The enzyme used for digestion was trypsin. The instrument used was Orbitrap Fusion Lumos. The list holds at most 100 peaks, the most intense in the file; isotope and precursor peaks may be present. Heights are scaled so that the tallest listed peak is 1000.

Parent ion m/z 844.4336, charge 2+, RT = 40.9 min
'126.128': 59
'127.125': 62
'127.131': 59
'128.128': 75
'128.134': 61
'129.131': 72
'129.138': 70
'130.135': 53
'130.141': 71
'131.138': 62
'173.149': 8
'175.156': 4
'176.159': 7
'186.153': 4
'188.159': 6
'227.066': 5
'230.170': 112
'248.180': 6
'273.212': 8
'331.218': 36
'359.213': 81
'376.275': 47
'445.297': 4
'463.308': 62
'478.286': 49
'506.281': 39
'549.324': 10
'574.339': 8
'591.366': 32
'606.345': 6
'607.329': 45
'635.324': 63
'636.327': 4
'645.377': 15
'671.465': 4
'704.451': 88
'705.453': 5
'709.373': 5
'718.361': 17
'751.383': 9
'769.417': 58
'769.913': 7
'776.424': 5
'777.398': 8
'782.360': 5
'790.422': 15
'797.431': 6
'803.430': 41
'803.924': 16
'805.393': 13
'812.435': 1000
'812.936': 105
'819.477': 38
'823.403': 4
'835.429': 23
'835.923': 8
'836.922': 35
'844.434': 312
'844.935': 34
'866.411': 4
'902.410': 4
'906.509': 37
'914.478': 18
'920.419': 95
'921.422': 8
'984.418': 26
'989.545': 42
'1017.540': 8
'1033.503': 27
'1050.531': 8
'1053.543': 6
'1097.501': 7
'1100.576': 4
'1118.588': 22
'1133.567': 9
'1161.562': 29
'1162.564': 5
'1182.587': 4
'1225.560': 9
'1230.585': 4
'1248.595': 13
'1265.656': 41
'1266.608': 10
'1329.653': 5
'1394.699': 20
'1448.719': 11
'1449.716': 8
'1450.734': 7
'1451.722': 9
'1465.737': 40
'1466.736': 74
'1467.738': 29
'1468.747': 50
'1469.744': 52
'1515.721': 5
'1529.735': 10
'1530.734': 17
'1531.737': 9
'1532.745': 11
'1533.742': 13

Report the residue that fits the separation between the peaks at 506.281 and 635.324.
A residue mass of 129.043, that of glutamate (E), matches the observed gap of 129.043.

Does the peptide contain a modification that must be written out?
Yes, modified as follows: a TMT 6/10/11-plex tag on the N-terminus, oxidation on M4, deamidation on N6 and a TMT 6/10/11-plex tag on K10.

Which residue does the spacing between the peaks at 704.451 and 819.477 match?
A difference of 115.026 is observed; it matches asparagine (N) with deamidation, residue mass 115.027.

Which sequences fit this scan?
#1 (tmt)-EFEM(ox)SN(deam)LQSK(tmt) (confidence 0.99)

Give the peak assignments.
812.435 is p-CH4SO++; 844.434 is p++; 230.170 is intact tag; 812.936 is p-CH4SO++ isotope; 920.419 is b6-CH4SO; 704.451 is y4; 359.213 is b1; 128.128 is reporter; 129.131 is reporter; 130.141 is reporter; 129.138 is reporter; 635.324 is b3; 127.125 is reporter; 463.308 is y2; 131.138 is reporter; 128.134 is reporter; 126.128 is reporter; 127.131 is reporter; 130.135 is reporter; 478.286 is a2; 376.275 is y1; 607.329 is a3; 989.545 is y7-CH4SO; 1265.656 is y9-CH4SO; 506.281 is b2; 819.477 is y5; 906.509 is y6; 331.218 is a1; 844.935 is p++ isotope; 591.366 is y3; 1161.562 is b8-CH4SO; 1033.503 is b7-CH4SO; 984.418 is b6; 835.429 is p-H2O++; 1118.588 is y8-CH4SO; 718.361 is b4-CH4SO; 1248.595 is b9-CH4SO; 805.393 is b5-CH4SO; 1225.560 is b8; 574.339 is y3-NH3; 921.422 is b6-CH4SO isotope; 1097.501 is b7; 1053.543 is y7; 1329.653 is y9; 1162.564 is b8-CH4SO isotope; 705.453 is y4 isotope; 782.360 is b4; 636.327 is b3 isotope; 445.297 is y2-H2O; 1182.587 is y8

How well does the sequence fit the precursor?
-0.8 ppm, based on a calculated m/z of 844.4343.